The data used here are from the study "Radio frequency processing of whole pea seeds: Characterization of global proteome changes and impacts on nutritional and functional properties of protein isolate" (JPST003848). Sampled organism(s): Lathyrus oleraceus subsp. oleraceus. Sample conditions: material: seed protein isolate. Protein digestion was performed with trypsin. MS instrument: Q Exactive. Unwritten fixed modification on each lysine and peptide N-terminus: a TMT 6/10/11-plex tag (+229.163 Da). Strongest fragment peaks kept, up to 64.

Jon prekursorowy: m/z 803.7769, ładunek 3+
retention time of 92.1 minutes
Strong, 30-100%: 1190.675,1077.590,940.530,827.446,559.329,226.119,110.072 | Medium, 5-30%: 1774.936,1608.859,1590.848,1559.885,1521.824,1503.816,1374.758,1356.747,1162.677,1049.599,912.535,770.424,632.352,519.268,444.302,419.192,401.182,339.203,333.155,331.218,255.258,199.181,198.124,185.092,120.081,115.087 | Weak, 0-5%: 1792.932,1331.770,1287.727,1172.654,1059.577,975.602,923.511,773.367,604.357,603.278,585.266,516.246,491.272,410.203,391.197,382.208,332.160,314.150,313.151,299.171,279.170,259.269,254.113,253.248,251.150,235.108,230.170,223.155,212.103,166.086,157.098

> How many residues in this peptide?
20 residues.

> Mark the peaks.
166.086 y1 | 279.170 y2 | 331.218 b1 | 444.302 b2 | 559.329 b3 | 770.424 b5 | 827.446 b6 | 940.530 b7 | 1077.590 b8 | 1190.675 b9 | 1287.727 b10 | 1374.758 b11 | 1521.824 b12 | 1608.859 b13 | 1792.932 b15 | 923.511 b7-NH3 | 1059.577 b8-H2O | 1172.654 b9-H2O | 1356.747 b11-H2O | 1503.816 b12-H2O | 1590.848 b13-H2O | 1774.936 b15-H2O | 912.535 a7 | 1049.599 a8 | 1162.677 a9 | 157.098 int(PS-CO) | 185.092 int(PS) | 198.124 int(PQ-CO) | 212.103 int(PN) | 223.155 int(LH-CO) | 226.119 int(PQ) | 235.108 int(SF) | 251.150 int(LH) | 313.151 int(SPQ) | 314.150 int(PSF-H2O) | 332.160 int(PSF) | 339.203 int(PQL) | 382.208 int(PNGL) | 410.203 int(PSPQ) | 419.192 int(PSFS) | 516.246 int(PSFSP) | 519.268 int(PNGLH) | 603.278 int(PSFSPS) | 632.352 int(PNGLHL) | 110.072 immonium H | 120.081 immonium F | 230.170 tag ion

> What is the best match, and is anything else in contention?
TIDPNGLHLPSFSPSPQLIF
Conf.: 99%

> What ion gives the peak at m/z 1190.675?
The m/z 1190.675 peak is b9, meaning the first 9 residues (TIDPNGLHL), charge 1+.

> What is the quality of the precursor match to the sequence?
By calculation the m/z is 803.7720, which means an error of +6.0 ppm.

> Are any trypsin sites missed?
Missed cleavages: none.